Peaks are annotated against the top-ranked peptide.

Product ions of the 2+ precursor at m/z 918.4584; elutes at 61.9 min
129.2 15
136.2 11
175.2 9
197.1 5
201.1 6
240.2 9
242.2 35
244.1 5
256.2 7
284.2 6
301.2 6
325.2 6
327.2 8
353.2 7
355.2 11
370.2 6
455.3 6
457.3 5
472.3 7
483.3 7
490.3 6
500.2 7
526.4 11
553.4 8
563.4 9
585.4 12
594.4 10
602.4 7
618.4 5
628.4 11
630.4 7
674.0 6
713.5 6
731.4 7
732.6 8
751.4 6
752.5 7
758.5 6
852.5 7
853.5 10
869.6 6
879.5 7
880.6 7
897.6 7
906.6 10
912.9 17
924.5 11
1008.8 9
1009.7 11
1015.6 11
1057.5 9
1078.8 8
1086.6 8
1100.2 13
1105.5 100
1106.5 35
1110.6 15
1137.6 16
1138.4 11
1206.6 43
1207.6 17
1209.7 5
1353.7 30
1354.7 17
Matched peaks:
ion	m/z
y(1) +R	175.2
y(5)	563.4
y(8) +NSD	879.5
y(10) +PE	1105.5
y(10)²⁺	553.4
y(11) +T	1206.6
y(12) +F	1353.7
b(2) +AG	129.2
b(3) +I	242.2
b(4) +L	355.2
b(5) +Q	483.3
b(6) +F	630.4
b(7) +T	731.4
y(2)-H2O	244.1
b(7)-H2O	713.5
a(4)	327.2
a(5)	455.3
a(6)	602.4
y(10) isotope	1106.5
y(11) isotope	1207.6
y(12) isotope	1354.7
Candidate: AGILQFTPENSDSTLSR, firm
Modified residues: none
Molecular formula: C78H126N22O29
Calculated monoisotopic mass: 1834.9061 Da
Error: -2.1 ppm
Intensity explained: 51%
Bond coverage: 9 of 16
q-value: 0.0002
Source protein: Dystonin (Dst, Q91ZU6)
Organism: Mus musculus

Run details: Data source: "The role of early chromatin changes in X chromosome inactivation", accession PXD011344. Species: Mus musculus. The sample: strain: TX1072 female embryonic stem cell line or derived clone; material: embryonic stem cell nuclear extract; extract: anti-FLAG immunoprecipitation, on-bead digest. Enzyme: trypsin. Peptides were fragmented with HCD and the spectra were recorded on Orbitrap Fusion. Low-resolution MS/MS; allow 0.5 m/z on fragment masses.